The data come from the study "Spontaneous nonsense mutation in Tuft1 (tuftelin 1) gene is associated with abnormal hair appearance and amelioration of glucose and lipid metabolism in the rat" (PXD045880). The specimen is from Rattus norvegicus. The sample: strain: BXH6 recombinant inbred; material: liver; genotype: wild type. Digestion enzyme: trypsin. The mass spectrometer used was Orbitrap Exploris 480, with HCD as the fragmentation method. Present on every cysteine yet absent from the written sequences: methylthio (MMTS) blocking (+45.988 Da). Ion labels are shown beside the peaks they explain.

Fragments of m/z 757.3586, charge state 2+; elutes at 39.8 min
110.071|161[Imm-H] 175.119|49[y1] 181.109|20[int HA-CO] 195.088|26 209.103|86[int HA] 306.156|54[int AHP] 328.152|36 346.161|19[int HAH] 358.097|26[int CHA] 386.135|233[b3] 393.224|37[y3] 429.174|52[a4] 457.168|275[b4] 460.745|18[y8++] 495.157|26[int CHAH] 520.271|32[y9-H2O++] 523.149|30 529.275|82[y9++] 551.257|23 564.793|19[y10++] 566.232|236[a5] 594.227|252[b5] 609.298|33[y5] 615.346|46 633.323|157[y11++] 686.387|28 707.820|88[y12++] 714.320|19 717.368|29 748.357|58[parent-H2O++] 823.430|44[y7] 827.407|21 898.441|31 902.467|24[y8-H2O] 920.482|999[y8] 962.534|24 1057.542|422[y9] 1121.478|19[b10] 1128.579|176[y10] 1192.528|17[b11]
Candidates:
- VCHAHPTLSEAFR (prob. 99%)
Modifications: only the fixed ones
Theoretical neutral mass: 1512.6966 Da
Matched intensity: 92%
Bonds covered: 10 of 12
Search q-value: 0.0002
Source protein: Dihydrolipoyl dehydrogenase, mitochondrial (Dld, Q6P6R2)
Protein's organism: Rattus norvegicus
Likely co-fragmented peptide: HGNEIYIAPSGVQK (2+), giving b2 195.088, b5 551.257, y6 615.346, y7 686.387, b6 714.320, b7 827.407, b8 898.441, y9 962.534